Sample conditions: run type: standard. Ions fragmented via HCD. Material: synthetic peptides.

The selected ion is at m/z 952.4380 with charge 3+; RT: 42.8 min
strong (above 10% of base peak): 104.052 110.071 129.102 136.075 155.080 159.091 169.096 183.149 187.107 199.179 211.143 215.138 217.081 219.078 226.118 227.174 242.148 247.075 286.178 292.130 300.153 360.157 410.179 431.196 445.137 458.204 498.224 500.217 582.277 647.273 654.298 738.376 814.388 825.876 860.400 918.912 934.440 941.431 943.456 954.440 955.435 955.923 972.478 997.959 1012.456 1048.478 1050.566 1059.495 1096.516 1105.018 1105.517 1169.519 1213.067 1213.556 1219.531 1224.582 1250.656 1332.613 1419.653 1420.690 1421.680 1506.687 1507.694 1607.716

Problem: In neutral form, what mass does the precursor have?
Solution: 2854.292 Da, from (m/z − 1.00728) × 3.

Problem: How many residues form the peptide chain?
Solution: It contains 28 residues.

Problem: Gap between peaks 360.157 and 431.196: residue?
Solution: It works out to 71.039, which fits alanine (A) (residue mass 71.037).

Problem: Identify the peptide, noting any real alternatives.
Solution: MDLASEITSATQTSSLC[Carbamidomethyl]SSGRGHAGYPA, almost certain

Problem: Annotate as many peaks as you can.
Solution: y2+ at 187.107 | y10+ at 972.478 | y11+ at 1059.495 | y12+ at 1219.531 | y13+ at 1332.613 | y14+ at 1419.653 | y15+ at 1506.687 | y16+ at 1607.716 | y18++ at 918.912 | y19++ at 954.440 | y20++ at 997.959 | y21++ at 1048.478 | y22++ at 1105.018 | y23++ at 1169.519 | y24++ at 1213.067 | b2+ at 247.075 | b3+ at 360.157 | b4+ at 431.196 | b6+ at 647.273 | y2-H2O+ at 169.096 | y10-NH3+ at 955.435 | y22-NH3++ at 1096.516 | b5-H2O+ at 500.217 | a2+ at 219.078 | int(IT) at 215.138 | int(SE) at 217.081 | int(AGY) at 292.130 | int(DLA) at 300.153 | imm M at 104.052 | imm H at 110.071 | imm Y at 136.075 | y22++ isotope at 1105.517 | y15+ isotope at 1507.694

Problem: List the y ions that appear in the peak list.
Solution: y2, y10, y11, y12, y13, y14, y15, y16, y18, y19, y20, y21, y22, y23 and y24.

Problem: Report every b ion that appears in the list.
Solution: b2, b3, b4 and b6.

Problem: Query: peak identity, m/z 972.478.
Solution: m/z: 972.478 | Ion: y10+ | Description: the last 10 residues (SGRGHAGYPA), charge 1+

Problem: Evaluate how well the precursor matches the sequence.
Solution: Theoretical m/z 952.4360; mass error +2.1 ppm.